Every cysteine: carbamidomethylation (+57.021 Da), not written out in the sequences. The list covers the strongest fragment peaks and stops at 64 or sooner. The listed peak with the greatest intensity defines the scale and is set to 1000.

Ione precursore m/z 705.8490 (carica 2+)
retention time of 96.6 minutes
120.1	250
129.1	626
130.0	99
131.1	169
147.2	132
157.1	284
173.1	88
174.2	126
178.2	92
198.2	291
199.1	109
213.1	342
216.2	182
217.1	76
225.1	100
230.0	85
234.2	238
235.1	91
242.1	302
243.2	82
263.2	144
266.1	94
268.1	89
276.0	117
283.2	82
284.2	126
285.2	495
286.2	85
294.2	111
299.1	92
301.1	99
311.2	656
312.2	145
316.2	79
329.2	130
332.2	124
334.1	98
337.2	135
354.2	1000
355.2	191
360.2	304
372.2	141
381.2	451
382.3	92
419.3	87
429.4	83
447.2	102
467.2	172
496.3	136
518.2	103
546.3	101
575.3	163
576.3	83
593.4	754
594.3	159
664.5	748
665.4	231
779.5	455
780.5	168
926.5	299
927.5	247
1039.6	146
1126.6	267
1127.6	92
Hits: {"[+43.0058]-LQSLFDAPDFSK": 0.90}
Modifications: carbamylation on the N-terminus
Elemental formula: C64H95N15O21
Calculated mass: 1409.6827 Da
Bond coverage: 11 of 11
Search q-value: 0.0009
Observed mass: 1409.683 Da
Peak identities:
  147.2 y1 +K
  234.2 y2 +S
  381.2 y3 +F
  496.3 y4 +D
  593.4 y5 +P
  664.5 y6 +A
  779.5 y7 +D
  926.5 y8 +F
  1039.6 y9 +L
  1126.6 y10 +S
  157.1 b1 +[+43.0058]-L
  285.2 b2 +Q
  372.2 b3 +S
  216.2 y2-H2O
  575.3 y5-H2O
  354.2 b3-H2O
  129.1 a1
  120.1 imm. F
  382.3 y3 M+1
  594.3 y5 M+1
  665.4 y6 M+1
  780.5 y7 M+1
  1127.6 y10 M+1

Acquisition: The protease here was trypsin. The data were collected using HCD fragmentation. The fragment scans are low resolution (about ±0.5 m/z).